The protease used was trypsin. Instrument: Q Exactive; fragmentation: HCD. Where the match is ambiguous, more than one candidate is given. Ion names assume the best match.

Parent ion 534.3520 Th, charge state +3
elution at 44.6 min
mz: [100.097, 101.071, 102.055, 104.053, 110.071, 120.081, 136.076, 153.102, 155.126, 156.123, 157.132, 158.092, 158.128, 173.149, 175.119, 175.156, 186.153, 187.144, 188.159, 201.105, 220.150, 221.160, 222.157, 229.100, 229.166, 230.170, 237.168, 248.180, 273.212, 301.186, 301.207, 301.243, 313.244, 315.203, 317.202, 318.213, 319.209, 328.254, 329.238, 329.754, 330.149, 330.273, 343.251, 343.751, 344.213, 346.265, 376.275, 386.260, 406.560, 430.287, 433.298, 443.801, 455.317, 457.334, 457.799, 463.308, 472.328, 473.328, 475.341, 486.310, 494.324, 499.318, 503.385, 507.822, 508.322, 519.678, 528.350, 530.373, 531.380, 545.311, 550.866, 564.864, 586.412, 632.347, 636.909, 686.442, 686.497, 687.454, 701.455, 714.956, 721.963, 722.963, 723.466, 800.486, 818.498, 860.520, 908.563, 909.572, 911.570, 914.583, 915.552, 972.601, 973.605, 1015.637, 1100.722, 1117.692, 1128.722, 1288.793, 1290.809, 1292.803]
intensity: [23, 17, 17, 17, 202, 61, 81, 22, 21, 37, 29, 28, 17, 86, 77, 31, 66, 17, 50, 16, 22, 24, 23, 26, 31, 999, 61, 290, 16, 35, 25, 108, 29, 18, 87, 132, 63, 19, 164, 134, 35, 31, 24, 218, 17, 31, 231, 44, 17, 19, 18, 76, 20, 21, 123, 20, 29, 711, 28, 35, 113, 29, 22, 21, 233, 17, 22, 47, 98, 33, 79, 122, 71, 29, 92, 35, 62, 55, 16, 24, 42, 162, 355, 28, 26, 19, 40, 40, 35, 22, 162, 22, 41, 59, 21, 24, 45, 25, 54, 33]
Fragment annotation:
ion	m/z
Imm-M	104.053
cleaved tag	230.170
y2²⁺	237.168
a1	301.243
b1	329.238
internal-PMT	330.149
b2²⁺	343.751
y1	376.275
y2-H2O	455.317
b4²⁺	457.799
y2	473.328
b5-H2O²⁺	499.318
b5²⁺	508.322
precursor-H2O³⁺	528.350
b6²⁺	564.864
y3	586.412
y7²⁺	636.909
b2	686.497
y4	687.454
y5-H2O	800.486
y5	818.498
b4	914.583
y6	915.552
b5	1015.637
a6	1100.722
b6	1128.722
Leading candidate: (+229.16)-VK(+229.16)PMTLPK(+229.16) (99%)
Modified residues: a TMT 6/10/11-plex tag on the N-terminus, a TMT 6/10/11-plex tag on K2 and a TMT 6/10/11-plex tag on K8
Molecular formula: C66[13C]12H136N13[15N]3O16S
Precursor mass error: -0.8 ppm
Backbone bonds with an ion: 7 of 7
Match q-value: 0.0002
Measured neutral mass: 1600.034 Da
Order not shown by the fragments: none